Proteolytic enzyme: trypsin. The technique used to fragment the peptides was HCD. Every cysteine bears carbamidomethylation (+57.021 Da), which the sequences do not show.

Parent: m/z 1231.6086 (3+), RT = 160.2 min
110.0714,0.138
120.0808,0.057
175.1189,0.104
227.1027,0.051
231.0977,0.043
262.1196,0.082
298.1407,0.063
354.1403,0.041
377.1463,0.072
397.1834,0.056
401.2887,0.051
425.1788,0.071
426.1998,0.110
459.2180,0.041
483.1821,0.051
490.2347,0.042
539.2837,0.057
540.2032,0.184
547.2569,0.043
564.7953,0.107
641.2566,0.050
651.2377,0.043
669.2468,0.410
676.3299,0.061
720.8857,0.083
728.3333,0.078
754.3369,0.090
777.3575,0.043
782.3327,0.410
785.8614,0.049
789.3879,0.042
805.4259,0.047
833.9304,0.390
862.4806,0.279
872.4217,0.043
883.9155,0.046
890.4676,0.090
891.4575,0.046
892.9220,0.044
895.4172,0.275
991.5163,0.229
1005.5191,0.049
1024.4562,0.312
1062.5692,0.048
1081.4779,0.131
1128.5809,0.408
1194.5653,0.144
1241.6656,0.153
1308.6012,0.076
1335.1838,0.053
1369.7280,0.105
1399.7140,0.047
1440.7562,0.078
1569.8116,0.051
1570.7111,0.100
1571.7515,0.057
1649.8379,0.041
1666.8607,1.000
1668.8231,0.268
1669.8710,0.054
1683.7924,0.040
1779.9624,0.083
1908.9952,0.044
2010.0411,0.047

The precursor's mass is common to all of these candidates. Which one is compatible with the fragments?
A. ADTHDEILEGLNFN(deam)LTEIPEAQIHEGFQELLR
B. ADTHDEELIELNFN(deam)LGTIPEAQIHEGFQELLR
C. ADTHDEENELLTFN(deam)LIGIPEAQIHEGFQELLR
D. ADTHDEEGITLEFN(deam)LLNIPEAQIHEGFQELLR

(A)
Series b and y, matched ions: 34 for A, 20 for B, 18 for C and 18 for D.

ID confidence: 0.95
Peak annotations: 175.1189: y1; 401.2887: y3; 862.4806: y7; 991.5163: y8; 1128.5809: y9; 564.7953: y9 2+; 1241.6656: y10; 1369.7280: y11; 1440.7562: y12; 720.8857: y12 2+; 1569.8116: y13; 1666.8607: y14; 833.9304: y14 2+; 1779.9624: y15; 890.4676: y15 2+; 1908.9952: y16; 2010.0411: y17; 1005.5191: y17 2+; 1335.1838: y23 2+; 1399.7140: y24 2+; 425.1788: b4; 540.2032: b5; 669.2468: b6; 782.3327: b7; 895.4172: b8; 1024.4562: b9; 1081.4779: b10; 1194.5653: b11; 1308.6012: b12; 728.3333: b13 2+; 1570.7111: b14; 785.8614: b14 2+; 1683.7924: b15; 892.9220: b16 2+; 1649.8379: y14-NH3; 651.2377: b6-H2O; 883.9155: b16-H2O 2+; 397.1834: a4; 641.2566: a6; 754.3369: a7; 227.1027: internal-PE; 231.0977: internal-TE; 262.1196: internal-NF; 298.1407: internal-PEA; 354.1403: internal-DTH; 377.1463: internal-NFN(deam); 426.1998: internal-PEAQ; 483.1821: internal-THDE; 539.2837: internal-PEAQI; 110.0714: Imm-H; 120.0808: Imm-F